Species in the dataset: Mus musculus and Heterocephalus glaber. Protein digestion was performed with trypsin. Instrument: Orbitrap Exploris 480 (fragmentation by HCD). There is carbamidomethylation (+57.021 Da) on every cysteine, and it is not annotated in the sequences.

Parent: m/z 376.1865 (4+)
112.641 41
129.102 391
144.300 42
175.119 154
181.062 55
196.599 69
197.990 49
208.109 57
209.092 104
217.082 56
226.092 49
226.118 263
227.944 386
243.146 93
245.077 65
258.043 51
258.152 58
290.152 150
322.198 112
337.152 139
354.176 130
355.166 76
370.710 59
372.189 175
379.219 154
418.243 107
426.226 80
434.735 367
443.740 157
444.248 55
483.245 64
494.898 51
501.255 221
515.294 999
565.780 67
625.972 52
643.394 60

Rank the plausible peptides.
* KNEEDENKPKDR, probability 99%

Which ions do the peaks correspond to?
175.119: y1 +R | 290.152: y2 +D | 418.243: y3 +K | 515.294: y4 +P | 258.152: y4++ | 643.394: y5 +K | 322.198: y5++ | 379.219: y6++ +N | 443.740: y7++ +E | 501.255: y8++ +D | 565.780: y9++ +E | 243.146: b2 +KN | 372.189: b3 +E | 370.710: y6-NH3++ | 434.735: y7-H2O++ | 226.118: b2-NH3 | 354.176: b3-H2O | 355.166: b3-NH3 | 217.082: int ED-CO | 245.077: int ED

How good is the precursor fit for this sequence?
Computed m/z 376.1865, giving 0.0 ppm error.

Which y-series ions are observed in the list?
y1, y2, y3, y4, y5, y6, y7, y8 and y9.

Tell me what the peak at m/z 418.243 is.
For m/z 418.243, the assignment is y3: the last 3 residues (KDR), charge 1+.